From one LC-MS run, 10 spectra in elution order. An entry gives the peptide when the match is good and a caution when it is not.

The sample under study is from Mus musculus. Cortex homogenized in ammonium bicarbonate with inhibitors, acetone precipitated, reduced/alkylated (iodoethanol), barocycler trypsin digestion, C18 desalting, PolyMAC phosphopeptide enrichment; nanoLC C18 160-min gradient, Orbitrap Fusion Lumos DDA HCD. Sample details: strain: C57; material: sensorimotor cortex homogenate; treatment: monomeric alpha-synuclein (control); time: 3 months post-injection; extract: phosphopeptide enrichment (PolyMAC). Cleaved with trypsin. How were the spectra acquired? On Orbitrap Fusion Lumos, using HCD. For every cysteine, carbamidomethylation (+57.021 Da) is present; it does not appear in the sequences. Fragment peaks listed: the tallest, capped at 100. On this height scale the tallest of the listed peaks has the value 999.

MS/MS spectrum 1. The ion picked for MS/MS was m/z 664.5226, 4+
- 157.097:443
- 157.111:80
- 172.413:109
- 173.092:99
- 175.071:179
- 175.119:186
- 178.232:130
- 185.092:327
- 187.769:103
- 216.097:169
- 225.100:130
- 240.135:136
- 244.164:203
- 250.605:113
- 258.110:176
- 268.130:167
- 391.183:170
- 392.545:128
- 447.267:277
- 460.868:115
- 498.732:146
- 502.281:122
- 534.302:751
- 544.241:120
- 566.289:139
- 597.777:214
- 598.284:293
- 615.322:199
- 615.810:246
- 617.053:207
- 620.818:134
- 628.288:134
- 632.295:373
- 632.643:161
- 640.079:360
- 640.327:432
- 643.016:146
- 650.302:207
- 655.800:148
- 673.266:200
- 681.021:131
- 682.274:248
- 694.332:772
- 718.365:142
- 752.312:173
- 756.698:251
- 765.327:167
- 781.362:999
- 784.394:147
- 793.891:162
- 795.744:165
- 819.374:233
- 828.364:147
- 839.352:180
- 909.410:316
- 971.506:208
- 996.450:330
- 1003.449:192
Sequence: SPTSDHVNGHCTS(+79.97)PTSQSCSSGKR via the M+1 peak
Assignment confidence: 40%
Other possibilities: SPT(+79.97)SDHVN(+0.98)GHCTSPTSQSCSSGKR (35%)
Observed mass: 2654.061 Da (M+1 peak)
Ion assignments (top candidate): 781.362 (y7) | 694.332 (y6) | 534.302 (y5) | 157.097 (a2) | 632.295 (y12-H3PO4++) | 996.450 (y9) | 185.092 (b2) | 909.410 (y8) | 598.284 (y11++ isotope) | 447.267 (y4) | 597.777 (y11++) | 175.119 (y1) | 175.071 (internal SS) | 391.183 (y7++) | 216.097 (internal SQ) | 268.130 (b3-H2O) | 498.732 (y9++)

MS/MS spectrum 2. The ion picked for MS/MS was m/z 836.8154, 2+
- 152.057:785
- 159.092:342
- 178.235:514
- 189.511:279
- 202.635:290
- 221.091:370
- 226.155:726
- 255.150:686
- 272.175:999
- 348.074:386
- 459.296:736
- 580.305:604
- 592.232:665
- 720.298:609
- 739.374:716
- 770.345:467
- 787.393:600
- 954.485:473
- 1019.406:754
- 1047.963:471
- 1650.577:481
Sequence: T(+79.97)PGTDTPSDQPCCR via the M+1 peak
Assignment confidence: 35%
Other possibilities: TPGTDT(+79.97)PSDQPCCR via the M+1 peak (10%); TPGT(+79.97)DTPSDQPCCR via the M+1 peak (10%)
Same sequence; the site is what is uncertain.
Observed mass: 1671.616 Da (M+1 peak)
Ion assignments (top candidate): 1019.406 (y8) | 592.232 (y4) | 720.298 (y5)

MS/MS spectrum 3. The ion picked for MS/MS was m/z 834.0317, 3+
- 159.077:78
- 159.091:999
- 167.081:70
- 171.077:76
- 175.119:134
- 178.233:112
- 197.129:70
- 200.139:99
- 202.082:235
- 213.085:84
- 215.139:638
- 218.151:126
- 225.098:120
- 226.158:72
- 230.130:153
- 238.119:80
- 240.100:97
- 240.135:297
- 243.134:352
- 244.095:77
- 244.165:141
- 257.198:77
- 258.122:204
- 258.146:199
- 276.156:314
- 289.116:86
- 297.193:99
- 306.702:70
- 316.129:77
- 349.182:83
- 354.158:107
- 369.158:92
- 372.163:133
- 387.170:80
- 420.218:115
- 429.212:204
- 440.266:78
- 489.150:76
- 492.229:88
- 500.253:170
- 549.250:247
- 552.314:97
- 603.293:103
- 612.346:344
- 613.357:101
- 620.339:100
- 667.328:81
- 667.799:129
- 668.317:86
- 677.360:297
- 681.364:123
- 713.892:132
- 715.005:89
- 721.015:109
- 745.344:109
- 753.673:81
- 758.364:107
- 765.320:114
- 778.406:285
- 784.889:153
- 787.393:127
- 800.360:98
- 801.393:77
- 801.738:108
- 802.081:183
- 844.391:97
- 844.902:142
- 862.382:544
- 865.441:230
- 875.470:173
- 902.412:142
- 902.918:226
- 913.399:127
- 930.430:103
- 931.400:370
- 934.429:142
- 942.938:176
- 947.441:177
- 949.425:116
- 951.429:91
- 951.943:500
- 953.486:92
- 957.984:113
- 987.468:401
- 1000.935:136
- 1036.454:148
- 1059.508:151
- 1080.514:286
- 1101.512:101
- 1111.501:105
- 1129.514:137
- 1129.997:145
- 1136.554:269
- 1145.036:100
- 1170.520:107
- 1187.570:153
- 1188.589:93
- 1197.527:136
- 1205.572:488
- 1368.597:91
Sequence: SNSTETLS(+79.97)PAKS(+79.97)PSSSTGSIASSR via the M+1 peak
Assignment confidence: 45%
Other possibilities: SNST(+79.97)ETLSPAKS(+79.97)PSSSTGSIASSR via the M+1 peak (20%); SNSTET(+79.97)LSPAKS(+79.97)PSSSTGSIASSR via the M+1 peak (15%)
Same sequence; the site is what is uncertain.
Observed mass: 2499.073 Da (M+1 peak)
Ion assignments (top candidate): 1205.572 (y13-H3PO4) | 931.400 (y18-H2O++) | 677.360 (y7) | 778.406 (y8) | 1136.554 (y12) | 202.082 (b2) | 865.441 (y9) | 258.146 (y5-H2O++) | 1197.527 (y23-H2O++) | 175.119 (y1) | 420.218 (y4) | 603.293 (y13-H3PO4++) | 620.339 (y6) | 800.360 (y16++) | 289.116 (b3) | 349.182 (y3)

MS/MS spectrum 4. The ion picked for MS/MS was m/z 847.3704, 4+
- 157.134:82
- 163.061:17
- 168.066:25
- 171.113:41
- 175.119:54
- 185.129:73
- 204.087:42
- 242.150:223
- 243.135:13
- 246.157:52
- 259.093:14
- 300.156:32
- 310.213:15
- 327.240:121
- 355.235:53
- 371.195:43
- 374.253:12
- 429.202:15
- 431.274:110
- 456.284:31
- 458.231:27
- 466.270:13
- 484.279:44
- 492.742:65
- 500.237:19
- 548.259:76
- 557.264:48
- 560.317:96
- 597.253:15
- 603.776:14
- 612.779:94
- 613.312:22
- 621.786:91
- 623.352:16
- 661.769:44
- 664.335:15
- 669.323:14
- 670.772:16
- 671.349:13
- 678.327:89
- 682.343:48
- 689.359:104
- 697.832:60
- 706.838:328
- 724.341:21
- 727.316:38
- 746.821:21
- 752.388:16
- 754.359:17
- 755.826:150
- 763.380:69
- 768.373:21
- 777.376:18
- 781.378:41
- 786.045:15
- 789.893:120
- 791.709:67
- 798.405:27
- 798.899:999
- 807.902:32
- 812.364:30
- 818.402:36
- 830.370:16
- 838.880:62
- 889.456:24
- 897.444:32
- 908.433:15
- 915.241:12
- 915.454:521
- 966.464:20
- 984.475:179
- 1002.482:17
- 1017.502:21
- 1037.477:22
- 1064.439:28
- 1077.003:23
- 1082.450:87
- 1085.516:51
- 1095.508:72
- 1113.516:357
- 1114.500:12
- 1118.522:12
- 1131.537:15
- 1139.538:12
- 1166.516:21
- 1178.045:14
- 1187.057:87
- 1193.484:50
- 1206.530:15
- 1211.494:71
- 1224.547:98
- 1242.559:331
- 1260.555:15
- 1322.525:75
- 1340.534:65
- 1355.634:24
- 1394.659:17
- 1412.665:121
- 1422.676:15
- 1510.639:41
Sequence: unassigned
Observed mass: 3385.452 Da

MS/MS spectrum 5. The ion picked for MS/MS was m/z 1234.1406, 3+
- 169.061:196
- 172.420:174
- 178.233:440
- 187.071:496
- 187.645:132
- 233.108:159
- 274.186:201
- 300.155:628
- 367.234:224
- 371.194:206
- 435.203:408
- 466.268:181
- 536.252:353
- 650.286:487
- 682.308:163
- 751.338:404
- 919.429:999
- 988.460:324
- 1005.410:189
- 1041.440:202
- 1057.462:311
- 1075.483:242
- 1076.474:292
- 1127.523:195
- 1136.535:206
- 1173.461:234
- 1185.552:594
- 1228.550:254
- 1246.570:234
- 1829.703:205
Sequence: EGILADCEKETCS(+79.97)PVS(+79.97)EGEEFSS(+79.97)PATNTCGAK
Assignment confidence: 70%
Other possibilities: EGILADCEKET(+79.97)CS(+79.97)PVSEGEEFSS(+79.97)PATNTCGAK (15%)
Same sequence; the site is what is uncertain.
Observed mass: 3699.400 Da
Ion assignments (top candidate): 919.429 (y9) | 300.155 (b3) | 187.071 (b2) | 650.286 (y6) | 435.203 (y4) | 751.338 (y7) | 536.252 (y5) | 988.460 (y10-H3PO4) | 1228.550 (b11-H2O) | 1075.483 (y11-H3PO4) | 1173.461 (y11) | 1246.570 (b11) | 169.061 (b2-H2O) | 466.268 (b5-H2O)

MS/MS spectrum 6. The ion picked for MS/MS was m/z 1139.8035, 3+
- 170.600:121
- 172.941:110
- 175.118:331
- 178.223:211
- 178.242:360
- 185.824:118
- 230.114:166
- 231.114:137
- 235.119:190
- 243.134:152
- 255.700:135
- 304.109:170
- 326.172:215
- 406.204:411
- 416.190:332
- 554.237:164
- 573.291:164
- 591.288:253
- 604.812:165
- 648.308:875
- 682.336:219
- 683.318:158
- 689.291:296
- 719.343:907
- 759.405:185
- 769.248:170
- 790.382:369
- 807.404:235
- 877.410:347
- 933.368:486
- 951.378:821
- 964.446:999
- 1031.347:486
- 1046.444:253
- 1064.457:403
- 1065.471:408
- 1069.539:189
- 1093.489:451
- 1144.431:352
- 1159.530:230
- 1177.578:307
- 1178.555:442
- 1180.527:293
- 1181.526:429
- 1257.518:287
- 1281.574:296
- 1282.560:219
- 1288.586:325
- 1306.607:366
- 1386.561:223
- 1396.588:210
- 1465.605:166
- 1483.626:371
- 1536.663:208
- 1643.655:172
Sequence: RGSDAS(+79.97)DFDLLETQSACSDTSESSAAGGQGSSR via the M+1 peak
Assignment confidence: 80%
Other possibilities: RGS(+79.97)DASDFDLLETQSACSDTSESSAAGGQGSSR via the M+1 peak (20%)
Same sequence; the site is what is uncertain.
Source protein: Microtubule-actin cross-linking factor 1, isoforms 6/7 (Macf1, Q69ZZ9); Species: Mus musculus; Observed mass: 3416.389 Da (M+1 peak)
Ion assignments (top candidate): 964.446 (y11) | 719.343 (y8) | 648.308 (y7) | 1031.347 (b9) | 933.368 (b9-H3PO4) | 1093.489 (y12) | 1181.526 (y13 isotope) | 406.204 (y4) | 1483.626 (y16) | 790.382 (y9) | 1144.431 (b10) | 877.410 (y10) | 416.190 (b4) | 175.118 (y1) | 1288.586 (b12-H3PO4) | 1281.574 (y14) | 1180.527 (y13) | 1257.518 (b11) | 591.288 (y6) | 1046.444 (b10-H3PO4) | 1159.530 (b11-H3PO4) | 1386.561 (b12) | 1396.588 (y15) | 1643.655 (y17) | 769.248 (b7) | 1465.605 (y28++) | 230.114 (internal TQ) | 243.134 (internal LE)

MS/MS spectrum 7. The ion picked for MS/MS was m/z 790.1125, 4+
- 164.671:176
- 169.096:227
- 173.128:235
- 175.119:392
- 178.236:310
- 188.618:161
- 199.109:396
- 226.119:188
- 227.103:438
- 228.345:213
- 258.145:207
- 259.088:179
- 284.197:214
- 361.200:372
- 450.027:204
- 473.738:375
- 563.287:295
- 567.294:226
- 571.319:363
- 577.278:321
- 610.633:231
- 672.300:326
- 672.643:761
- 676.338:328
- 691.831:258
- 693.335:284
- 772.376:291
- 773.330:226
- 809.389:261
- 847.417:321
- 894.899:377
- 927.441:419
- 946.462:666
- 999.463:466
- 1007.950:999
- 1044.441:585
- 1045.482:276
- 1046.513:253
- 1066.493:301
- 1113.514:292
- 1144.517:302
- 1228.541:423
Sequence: AALSHSGS(+79.97)PGVVPEGN(+0.98)GAFLDDAHNVSEWR
Assignment confidence: 85%
Other possibilities: none close
Modified residues: phosphorylation on S8 and deamidation on N16; Molecular formula: C133H198N39O49P; Precursor error: +8.6 ppm; Source protein: Vacuolar protein sorting 13D (Vps13d, B1ART2); Species: Mus musculus; Observed mass: 3156.421 Da; Residues whose order the peaks leave open: A1-S6, G7-V11, P13-E14, G15-L20, D22-A23, H24-N25, S27-E28
Ion assignments: 1007.950 (y18++) | 946.462 (b11-H3PO4) | 1044.441 (b11) | 227.103 (internal PE) | 1228.541 (y10) | 927.441 (y7) | 199.109 (internal PE-CO) | 175.119 (y1) | 894.899 (y16++) | 473.738 (b11-H3PO4++) | 361.200 (y2) | 676.338 (y5) | 672.300 (y18+++) | 847.417 (b10-H3PO4) | 577.278 (y4) | 1113.514 (y9) | 772.376 (y6-H2O) | 693.335 (b8-H3PO4) | 567.294 (b6)

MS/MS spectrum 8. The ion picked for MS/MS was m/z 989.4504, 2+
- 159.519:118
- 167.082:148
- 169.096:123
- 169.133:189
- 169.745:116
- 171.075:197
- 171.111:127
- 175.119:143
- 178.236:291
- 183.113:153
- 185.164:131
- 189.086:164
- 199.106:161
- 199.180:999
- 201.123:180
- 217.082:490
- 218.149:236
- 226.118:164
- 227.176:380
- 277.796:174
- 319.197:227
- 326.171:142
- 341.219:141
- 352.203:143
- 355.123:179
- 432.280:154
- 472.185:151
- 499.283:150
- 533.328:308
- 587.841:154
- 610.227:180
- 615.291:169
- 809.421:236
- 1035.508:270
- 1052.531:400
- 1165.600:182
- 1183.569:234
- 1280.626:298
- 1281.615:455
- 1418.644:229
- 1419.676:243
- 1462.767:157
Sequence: LISESS(+79.97)PMNEFETLTAK via the M+1 peak
Assignment confidence: 55%
Other possibilities: LISES(+79.97)SPMNEFETLTAK via the M+1 peak (30%); LIS(+79.97)ESSPMNEFETLTAK via the M+1 peak (5%)
Same sequence; the site is what is uncertain.
Source protein: Kinesin-like protein KIF21A (Kif21a, Q9QXL2); Species: Mus musculus; Observed mass: 1976.886 Da (M+1 peak)
Ion assignments (top candidate): 199.180 (a2) | 1052.531 (y9) | 227.176 (b2) | 533.328 (y5) | 1280.626 (y11) | 1035.508 (y9-NH3) | 218.149 (y2) | 1183.569 (y10) | 319.197 (y3) | 201.123 (y2-NH3) | 432.280 (y4) | 472.185 (internal PMNE)

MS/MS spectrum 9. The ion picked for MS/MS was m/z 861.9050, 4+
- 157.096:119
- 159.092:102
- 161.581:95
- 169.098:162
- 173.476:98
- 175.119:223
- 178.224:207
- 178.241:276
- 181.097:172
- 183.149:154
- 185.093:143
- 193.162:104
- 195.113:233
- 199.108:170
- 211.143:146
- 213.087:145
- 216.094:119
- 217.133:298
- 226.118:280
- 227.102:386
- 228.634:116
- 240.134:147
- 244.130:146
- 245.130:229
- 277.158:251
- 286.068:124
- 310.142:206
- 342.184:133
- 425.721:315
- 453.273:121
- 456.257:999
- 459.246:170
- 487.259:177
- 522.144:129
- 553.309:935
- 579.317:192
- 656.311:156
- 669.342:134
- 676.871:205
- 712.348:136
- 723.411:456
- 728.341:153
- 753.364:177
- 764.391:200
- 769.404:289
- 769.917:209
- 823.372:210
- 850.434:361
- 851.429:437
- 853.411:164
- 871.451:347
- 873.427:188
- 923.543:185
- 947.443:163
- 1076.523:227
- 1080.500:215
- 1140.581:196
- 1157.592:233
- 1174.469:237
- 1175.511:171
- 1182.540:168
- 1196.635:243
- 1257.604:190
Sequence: none found
Observed mass: 3443.591 Da

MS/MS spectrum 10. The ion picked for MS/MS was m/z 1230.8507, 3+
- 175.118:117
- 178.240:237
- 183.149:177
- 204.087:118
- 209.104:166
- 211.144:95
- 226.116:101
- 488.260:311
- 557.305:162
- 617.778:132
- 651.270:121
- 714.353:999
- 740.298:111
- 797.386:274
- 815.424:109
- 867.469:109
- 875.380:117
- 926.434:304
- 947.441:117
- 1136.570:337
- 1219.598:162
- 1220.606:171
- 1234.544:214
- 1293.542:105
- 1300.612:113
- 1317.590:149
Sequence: LTYSQEMCDNIQDMLGDLFT(+79.97)PIET(+79.97)PEAQNR via the M+1 peak
Assignment confidence: 65%
Other possibilities: LTYS(+79.97)QEMCDNIQDMLGDLFTPIET(+79.97)PEAQNR via the M+1 peak (10%); LT(+79.97)YSQEMCDNIQDMLGDLFTPIET(+79.97)PEAQNR via the M+1 peak (5%)
Same sequence; the site is what is uncertain.
Source protein: Syntaxin-binding protein 5-like (Stxbp5l, Q5DQR4); Species: Mus musculus; Observed mass: 3689.530 Da (M+1 peak)
Ion assignments (top candidate): 714.353 (y6) | 1136.570 (y10-H3PO4) | 488.260 (y4) | 926.434 (y8-H3PO4) | 797.386 (y7-H3PO4) | 1234.544 (y10) | 183.149 (internal PI-CO) | 1317.590 (y11-H3PO4) | 617.778 (y10++) | 175.118 (y1) | 211.144 (internal PI)